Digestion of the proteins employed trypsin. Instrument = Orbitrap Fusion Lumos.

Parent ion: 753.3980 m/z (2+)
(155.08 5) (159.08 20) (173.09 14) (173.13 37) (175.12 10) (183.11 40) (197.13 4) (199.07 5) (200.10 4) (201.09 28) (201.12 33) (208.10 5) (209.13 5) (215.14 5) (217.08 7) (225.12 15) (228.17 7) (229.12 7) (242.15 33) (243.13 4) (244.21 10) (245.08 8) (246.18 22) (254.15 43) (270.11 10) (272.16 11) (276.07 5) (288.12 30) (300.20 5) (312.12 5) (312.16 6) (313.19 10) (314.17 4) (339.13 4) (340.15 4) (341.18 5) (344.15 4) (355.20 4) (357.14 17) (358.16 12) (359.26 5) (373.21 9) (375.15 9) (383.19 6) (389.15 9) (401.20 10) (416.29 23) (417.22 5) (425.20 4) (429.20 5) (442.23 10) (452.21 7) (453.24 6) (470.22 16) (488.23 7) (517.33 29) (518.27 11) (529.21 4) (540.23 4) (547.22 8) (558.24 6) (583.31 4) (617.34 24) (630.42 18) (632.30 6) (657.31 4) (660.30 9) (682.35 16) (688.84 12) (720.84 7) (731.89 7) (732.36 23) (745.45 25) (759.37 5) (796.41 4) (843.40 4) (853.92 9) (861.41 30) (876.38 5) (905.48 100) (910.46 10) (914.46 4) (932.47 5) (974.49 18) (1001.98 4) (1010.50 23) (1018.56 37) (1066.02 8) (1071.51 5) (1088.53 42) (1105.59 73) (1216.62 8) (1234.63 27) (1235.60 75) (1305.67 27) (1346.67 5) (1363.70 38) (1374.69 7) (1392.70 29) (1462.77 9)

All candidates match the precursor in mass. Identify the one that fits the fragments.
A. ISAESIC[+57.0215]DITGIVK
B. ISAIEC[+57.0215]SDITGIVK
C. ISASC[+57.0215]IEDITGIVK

A - ISAESIC[+57.0215]DITGIVK.

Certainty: confident
Fragment matches:
246.18 → y2
359.26 → y3
416.29 → y4
517.33 → y5
630.42 → y6
745.45 → y7
905.48 → y8
453.24 → y8^2+
1018.56 → y9
1105.59 → y10
1234.63 → y11
1305.67 → y12
1392.70 → y13
201.12 → b2
272.16 → b3
401.20 → b4
488.23 → b5
876.38 → b8
228.17 → y2-H2O
1216.62 → y11-H2O
1374.69 → y13-H2O
183.11 → b2-H2O
254.15 → b3-H2O
383.19 → b4-H2O
470.22 → b5-H2O
583.31 → b6-H2O
173.13 → a2
373.21 → a4
159.08 → int SA
173.09 → int AE-CO
197.13 → int IT-H2O
199.07 → int ES-H2O
201.09 → int AE
215.14 → int IT
217.08 → int ES
229.12 → int DI
270.11 → int SAE-H2O
276.07 → int C[+57.0215]D
288.12 → int SAE
375.15 → int SAES
389.15 → int IC[+57.0215]D
Looks chimeric with: IQAELDEVKFNLEDVTNQR [z=3] - y1 175.12, b2 242.15, b3 313.19, y3 417.22, b4 442.23, y4 518.27, y5 617.34, y6 732.36, y7 861.41, y8 974.49, y9 1088.53, y10 1235.60, y11 1363.70, y12 1462.77